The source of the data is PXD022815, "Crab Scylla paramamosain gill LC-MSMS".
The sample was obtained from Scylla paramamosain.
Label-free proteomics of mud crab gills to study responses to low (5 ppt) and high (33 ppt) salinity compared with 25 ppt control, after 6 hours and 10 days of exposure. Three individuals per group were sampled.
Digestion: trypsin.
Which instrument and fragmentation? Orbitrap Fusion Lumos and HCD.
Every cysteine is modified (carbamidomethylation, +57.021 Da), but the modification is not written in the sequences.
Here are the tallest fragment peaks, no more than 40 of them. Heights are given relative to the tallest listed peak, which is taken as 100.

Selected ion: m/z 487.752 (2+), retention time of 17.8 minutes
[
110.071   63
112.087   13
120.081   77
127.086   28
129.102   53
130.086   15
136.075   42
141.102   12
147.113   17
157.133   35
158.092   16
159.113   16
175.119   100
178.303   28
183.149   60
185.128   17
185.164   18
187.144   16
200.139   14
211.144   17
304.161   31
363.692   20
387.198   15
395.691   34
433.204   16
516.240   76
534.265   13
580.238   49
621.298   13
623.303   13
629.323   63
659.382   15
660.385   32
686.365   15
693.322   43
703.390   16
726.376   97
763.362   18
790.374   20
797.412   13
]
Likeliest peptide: IAPIM[Oxidation]EER (0.99)
Modified residues: oxidation on M5 | Molecular formula: C41H71N11O14S | Theoretical neutral mass: 973.4903 Da | Explained intensity: 51% | Bond coverage: 6 of 7 | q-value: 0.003 | Neutral mass: 973.489 Da
Explained peaks:
- y_1, 175.12
- y_6-CH4SO, 726.38
- y_4-CH4SO, 516.24
- y_5-CH4SO, 629.32
- y_4, 580.24
- y_5, 693.32
- a_2, 157.13
- y_6^2+, 395.69
- y_2, 304.16
- y_6, 790.37
- y_6-CH4SO^2+, 363.69
- b_2, 185.13
- y_1-NH3, 158.09
- y_3, 433.20
- imm R-NH3, 112.09
- y_7-CH4SO, 797.41